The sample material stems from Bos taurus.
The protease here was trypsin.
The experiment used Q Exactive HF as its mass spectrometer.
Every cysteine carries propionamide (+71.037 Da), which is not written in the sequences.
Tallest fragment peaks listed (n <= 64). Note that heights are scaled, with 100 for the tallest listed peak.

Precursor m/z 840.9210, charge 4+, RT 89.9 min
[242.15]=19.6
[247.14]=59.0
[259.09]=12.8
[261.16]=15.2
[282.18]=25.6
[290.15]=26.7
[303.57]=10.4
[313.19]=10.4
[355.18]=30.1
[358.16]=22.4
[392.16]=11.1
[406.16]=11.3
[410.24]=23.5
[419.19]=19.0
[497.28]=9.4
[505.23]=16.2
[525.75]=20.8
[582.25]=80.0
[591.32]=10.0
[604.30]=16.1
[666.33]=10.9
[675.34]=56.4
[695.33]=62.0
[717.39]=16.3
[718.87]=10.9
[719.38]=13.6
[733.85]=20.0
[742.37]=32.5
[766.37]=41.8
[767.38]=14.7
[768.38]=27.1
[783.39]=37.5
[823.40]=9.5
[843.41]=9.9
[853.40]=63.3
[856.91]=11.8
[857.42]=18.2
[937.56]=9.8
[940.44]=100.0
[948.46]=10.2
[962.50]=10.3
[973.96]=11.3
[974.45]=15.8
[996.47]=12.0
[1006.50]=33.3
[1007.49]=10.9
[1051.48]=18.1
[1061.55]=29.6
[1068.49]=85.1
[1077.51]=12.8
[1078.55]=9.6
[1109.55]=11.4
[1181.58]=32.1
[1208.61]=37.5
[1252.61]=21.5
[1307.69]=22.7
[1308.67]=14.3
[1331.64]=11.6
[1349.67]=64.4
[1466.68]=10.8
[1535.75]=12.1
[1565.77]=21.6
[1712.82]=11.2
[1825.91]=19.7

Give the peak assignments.
y2 = 290.15, y3 = 419.19, y4 = 582.25, y5 = 695.33, y6 = 766.37, y7 = 853.40, y8 = 940.44, y9 = 1068.49, y10 = 1181.58, y11 = 1252.61, y12 = 1349.67, y12^2 = 675.34, y13 = 1535.75, y13^2 = 768.38, b2 = 247.14, b5 = 604.30, b6 = 717.39, b9 = 1061.55, b10 = 1208.61, b11 = 1307.69, b12^2 = 718.87, b13 = 1565.77, b13^2 = 783.39, b14 = 1712.82, b14^2 = 856.91, b15 = 1825.91, b16^2 = 1006.50, y9-NH3 = 1051.48, y9-H2O^2 = 525.75, y12-H2O = 1331.64, y12-H2O^2 = 666.33, int. IQ = 242.15, int. EE = 259.09, int. FI = 261.16, int. PAI = 282.18, int. AIQ = 313.19, int. WPA = 355.18, int. IED = 358.16, int. EEF = 406.16, int. PAIQ = 410.24, int. FIED = 505.23, b14^2+i = 857.42

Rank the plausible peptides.
#1 VFIEDISKEFVEEFIWPAIQSSALYEDR (99%)

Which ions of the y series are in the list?
y2, y3, y4, y5, y6, y7, y8, y9, y10, y11, y12 and y13.

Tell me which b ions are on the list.
b2, b5, b6, b9, b10, b11, b12, b13, b14, b15 and b16.

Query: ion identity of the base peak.
For m/z 940.44, the assignment is y8: the last 8 residues (SSALYEDR), charge 1+.

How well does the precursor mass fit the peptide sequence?
The theoretical value, m/z 840.9223, yields a relative error of -1.6 ppm.